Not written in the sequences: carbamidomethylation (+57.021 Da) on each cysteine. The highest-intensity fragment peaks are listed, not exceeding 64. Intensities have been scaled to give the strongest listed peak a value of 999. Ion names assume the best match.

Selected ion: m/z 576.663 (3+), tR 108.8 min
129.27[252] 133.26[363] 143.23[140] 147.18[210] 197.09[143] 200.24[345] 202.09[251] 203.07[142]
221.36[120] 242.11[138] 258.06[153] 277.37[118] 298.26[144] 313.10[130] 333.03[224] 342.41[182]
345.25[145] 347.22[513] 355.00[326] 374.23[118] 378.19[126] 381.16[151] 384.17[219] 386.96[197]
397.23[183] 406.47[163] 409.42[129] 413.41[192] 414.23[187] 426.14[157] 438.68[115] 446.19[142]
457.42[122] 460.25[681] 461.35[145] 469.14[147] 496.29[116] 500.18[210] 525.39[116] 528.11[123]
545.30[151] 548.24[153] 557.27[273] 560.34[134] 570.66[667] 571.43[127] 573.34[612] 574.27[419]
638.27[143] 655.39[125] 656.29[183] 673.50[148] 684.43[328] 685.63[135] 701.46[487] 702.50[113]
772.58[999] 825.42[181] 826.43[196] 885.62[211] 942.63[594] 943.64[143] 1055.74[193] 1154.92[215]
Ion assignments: 147.18 is y1, 242.11 is b3, 347.22 is y3, 386.96 is y7^2, 413.41 is b9-H2O^2, 460.25 is y4, 461.35 is y4 isotope, 557.27 is b6-NH3, 570.66 is precursor-H2O^3, 573.34 is y5, 655.39 is b7-H2O, 673.50 is b7, 684.43 is y6-NH3, 701.46 is y6, 702.50 is y6 isotope, 772.58 is y7, 885.62 is y8, 942.63 is y9, 943.64 is y9 isotope, 1055.74 is y10, 1154.92 is y11
Candidate sequences:
  GALSNMVLGLAQLLAEK: high, 99%
Cleavages seen: 11 of 16

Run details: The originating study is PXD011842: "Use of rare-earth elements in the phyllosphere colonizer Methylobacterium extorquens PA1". Sample from Methylorubrum extorquens PA1. The peptides come from proteins digested with trypsin. These are HCD spectra acquired on Orbitrap Fusion. Expect fragment mass errors of up to 0.5 m/z.